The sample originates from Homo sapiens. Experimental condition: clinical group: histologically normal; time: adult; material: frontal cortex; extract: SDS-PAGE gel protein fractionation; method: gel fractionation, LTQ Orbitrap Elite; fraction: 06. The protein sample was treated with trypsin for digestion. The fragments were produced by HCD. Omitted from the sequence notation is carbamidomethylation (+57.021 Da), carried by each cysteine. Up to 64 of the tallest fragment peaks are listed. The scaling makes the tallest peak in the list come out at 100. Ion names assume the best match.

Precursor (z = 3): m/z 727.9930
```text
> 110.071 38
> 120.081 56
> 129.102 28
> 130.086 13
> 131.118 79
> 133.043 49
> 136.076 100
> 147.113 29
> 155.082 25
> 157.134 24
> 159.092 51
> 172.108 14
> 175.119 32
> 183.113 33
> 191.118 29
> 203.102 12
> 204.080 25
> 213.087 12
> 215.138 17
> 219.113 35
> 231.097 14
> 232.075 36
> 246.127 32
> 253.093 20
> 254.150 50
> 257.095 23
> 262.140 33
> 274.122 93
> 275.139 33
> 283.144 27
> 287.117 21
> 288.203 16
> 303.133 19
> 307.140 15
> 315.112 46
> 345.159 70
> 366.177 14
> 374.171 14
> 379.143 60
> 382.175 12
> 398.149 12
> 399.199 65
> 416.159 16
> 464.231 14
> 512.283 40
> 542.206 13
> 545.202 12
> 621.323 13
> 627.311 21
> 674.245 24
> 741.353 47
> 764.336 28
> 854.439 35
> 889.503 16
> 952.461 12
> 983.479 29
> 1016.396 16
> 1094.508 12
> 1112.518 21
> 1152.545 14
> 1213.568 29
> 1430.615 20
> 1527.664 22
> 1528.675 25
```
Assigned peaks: 110.071 immonium H, 120.081 immonium F, 129.102 y1-H2O, 130.086 y1-NH3, 133.043 immonium C(cam), 136.076 immonium Y, 147.113 y1, 155.082 internal-PG, 191.118 internal-AF-CO, 203.102 internal-TE-CO, 204.080 internal-CA-CO, 213.087 internal-TE-H2O, 219.113 internal-AF, 231.097 internal-TE, 232.075 internal-CA, 246.127 a2, 253.093 internal-HD, 262.140 y2, 274.122 b2, 315.112 internal-PGC, 345.159 b3, 366.177 internal-DLH, 379.143 internal-CAF, 382.175 y3-NH3, 399.199 y3, 416.159 internal-PGCT, 512.283 y4, 542.206 internal-CAFY, 545.202 internal-PGCTE, 627.311 y5, 674.245 internal-PGCTEE, 741.353 y6, 764.336 y13²⁺, 854.439 y7, 983.479 y8, 1094.508 y9-H2O, 1112.518 y9, 1213.568 y10, 1430.615 y12, 1527.664 y13, 1528.675 y13 M+1
Peptide: LCAFYPGCTEEINDLHDK 99%
Mass error: +3.0 ppm
Share of listed intensity explained: 70%
Source protein: WD repeat-containing protein 17 (WDR17, Q8IZU2)
Protein positions: 1056-1073
Species: Homo sapiens